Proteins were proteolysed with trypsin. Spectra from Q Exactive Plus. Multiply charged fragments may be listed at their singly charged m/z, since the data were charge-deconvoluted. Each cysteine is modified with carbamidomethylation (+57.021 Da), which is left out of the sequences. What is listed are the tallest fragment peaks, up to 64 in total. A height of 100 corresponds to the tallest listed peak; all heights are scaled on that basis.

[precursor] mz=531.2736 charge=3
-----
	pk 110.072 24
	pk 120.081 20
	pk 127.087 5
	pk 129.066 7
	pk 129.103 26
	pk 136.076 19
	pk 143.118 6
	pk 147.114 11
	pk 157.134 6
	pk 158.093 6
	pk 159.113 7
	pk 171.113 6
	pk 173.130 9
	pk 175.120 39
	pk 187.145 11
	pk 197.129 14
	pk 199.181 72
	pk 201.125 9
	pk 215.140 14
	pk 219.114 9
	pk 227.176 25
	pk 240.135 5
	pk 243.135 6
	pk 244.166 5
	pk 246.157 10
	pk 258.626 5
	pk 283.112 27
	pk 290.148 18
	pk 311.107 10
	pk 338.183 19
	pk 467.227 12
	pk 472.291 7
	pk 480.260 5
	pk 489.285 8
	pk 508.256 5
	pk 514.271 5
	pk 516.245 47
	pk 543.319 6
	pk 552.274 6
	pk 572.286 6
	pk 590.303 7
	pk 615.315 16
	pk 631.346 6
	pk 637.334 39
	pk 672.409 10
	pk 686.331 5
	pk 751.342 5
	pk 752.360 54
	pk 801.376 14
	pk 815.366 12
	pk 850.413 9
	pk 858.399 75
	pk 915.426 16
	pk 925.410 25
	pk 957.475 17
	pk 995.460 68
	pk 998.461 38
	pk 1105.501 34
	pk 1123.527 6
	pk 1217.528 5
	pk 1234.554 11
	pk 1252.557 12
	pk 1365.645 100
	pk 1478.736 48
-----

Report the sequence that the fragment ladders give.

The uncharged mass of the precursor at m/z 531.2736 (3+) is 1590.799 Da.

Reading from the C-terminal end, the y series starts at water plus a proton (19.018):
y1 175.120: +156.102 = R
y2 290.148: +115.028 = D
y4 516.245: +226.097 = a gap consistent with E + P
y5 615.315: +99.070 = V
y 801.376: +186.061 = a gap consistent with W, or A + D, or E + G
y 858.399: +57.023 = G
y 995.460: +137.061 = H
y 1123.527: +128.067 = Q
y 1252.557: +129.030 = E
y 1365.645: +113.088 = L/I
y 1478.736: +113.091 = L/I
From the final y ion to the full peptide (MH+): 113.07 = L/I

Combined: LLLEQHG(186.061 Da)V(226.097 Da)DR. These steps give only the mass of each gap. Each L may be isoleucine.

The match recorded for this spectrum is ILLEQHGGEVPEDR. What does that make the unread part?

GE accounts for the 186.061 gap (calc. 186.064).
PE accounts for the 226.097 gap (calc. 226.095).
Whole peptide: calculated 1590.800 Da, measured 1590.799.

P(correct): 99%
Explained peaks: 110.072 [immonium H], 158.093 [y1-NH3], 175.120 [y1], 197.129 [internal VP], 199.181 [a2], 215.140 [internal LE-CO], 227.176 [b2], 243.135 [internal LE], 258.626 [y4++], 290.148 [y2], 508.256 [internal LEQH], 516.245 [y4], 615.315 [y5], 801.376 [y7], 858.399 [y8], 995.460 [y9], 1105.501 [y10-H2O], 1123.527 [y10], 1234.554 [y11-H2O], 1252.557 [y11], 1365.645 [y12], 1478.736 [y13]